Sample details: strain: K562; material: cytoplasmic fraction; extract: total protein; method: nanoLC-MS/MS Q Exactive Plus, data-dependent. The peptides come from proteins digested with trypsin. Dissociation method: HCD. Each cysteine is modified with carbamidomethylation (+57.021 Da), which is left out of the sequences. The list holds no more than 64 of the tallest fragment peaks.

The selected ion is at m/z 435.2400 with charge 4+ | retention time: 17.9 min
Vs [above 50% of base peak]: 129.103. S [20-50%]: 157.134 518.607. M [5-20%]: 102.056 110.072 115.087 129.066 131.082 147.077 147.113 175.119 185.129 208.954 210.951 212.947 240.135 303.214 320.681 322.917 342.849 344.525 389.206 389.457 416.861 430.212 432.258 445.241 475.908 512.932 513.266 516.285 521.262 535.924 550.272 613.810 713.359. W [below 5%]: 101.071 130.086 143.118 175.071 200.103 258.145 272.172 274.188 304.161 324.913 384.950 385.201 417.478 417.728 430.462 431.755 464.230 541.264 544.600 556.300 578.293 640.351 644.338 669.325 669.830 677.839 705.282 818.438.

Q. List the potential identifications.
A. ALKAQAEHAEKEKER (confidence 90%)

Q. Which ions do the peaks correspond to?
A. 175.119 is y1; 304.161 is y2; 432.258 is y3; 818.438 is y6; 445.241 is y7++; 342.849 is y8+++; 578.293 is y9++; 613.810 is y10++; 677.839 is y11++; 713.359 is y12++; 475.908 is y12+++; 518.607 is y13+++; 389.206 is y13++++; 556.300 is y14+++; 417.478 is y14++++; 185.129 is b2; 669.325 is y11-NH3++; 157.134 is a2; 101.071 is imm(Q); 102.056 is imm(E); 110.072 is imm(H); 389.457 is y13++++ M+1; 417.728 is y14++++ M+1; 669.830 is y11-NH3++ M+1